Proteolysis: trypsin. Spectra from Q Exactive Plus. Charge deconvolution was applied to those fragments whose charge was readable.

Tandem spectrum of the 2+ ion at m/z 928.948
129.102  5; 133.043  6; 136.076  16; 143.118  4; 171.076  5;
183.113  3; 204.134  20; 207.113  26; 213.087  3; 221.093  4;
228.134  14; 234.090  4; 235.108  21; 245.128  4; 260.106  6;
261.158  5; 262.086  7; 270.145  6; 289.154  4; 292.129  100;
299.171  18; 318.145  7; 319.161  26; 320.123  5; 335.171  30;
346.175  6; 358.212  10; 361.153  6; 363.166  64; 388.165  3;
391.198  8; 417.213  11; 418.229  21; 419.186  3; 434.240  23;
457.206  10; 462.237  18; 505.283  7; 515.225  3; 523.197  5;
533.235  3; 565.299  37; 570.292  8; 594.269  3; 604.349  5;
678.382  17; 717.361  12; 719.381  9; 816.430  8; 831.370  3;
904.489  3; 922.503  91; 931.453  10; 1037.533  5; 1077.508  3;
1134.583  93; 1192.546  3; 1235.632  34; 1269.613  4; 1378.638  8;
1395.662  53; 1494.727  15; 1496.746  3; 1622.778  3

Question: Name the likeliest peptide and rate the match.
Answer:
1. AYGAVC[Carbamidomethyl]TPDPFLFVDGK, 99%

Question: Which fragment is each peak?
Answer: 129.102 y1-H2O, 133.043 C(cam) immonium, 136.076 Y immonium, 204.134 y2, 207.113 a2, 213.087 int. PD, 221.093 int. YG, 228.134 int. GAV, 234.090 int. C[Carbamidomethyl]T-CO, 235.108 b2, 245.128 int. PF, 260.106 int. VC[Carbamidomethyl], 261.158 int. FL, 262.086 int. C[Carbamidomethyl]T, 292.129 b3, 319.161 y3, 335.171 a4, 358.212 int. PFL, 361.153 int. VC[Carbamidomethyl]T, 363.166 b4, 388.165 int. GAVC[Carbamidomethyl], 391.198 int. YGAV, 418.229 y4, 434.240 a5, 457.206 int. PDPF, 462.237 b5, 505.283 int. PFLF, 565.299 y5, 570.292 int. PDPFL, 604.349 int. PFLFV, 678.382 y6, 717.361 int. PDPFLF, 719.381 int. PFLFVD, 904.489 y8-H2O, 922.503 y8, 1037.533 y9, 1134.583 y10, 1235.632 y11, 1378.638 y12-NH3, 1395.662 y12, 1494.727 y13, 1622.778 y15

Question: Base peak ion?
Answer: The identity of the m/z 292.129 peak is b3: the first 3 residues (AYG), charge 1+.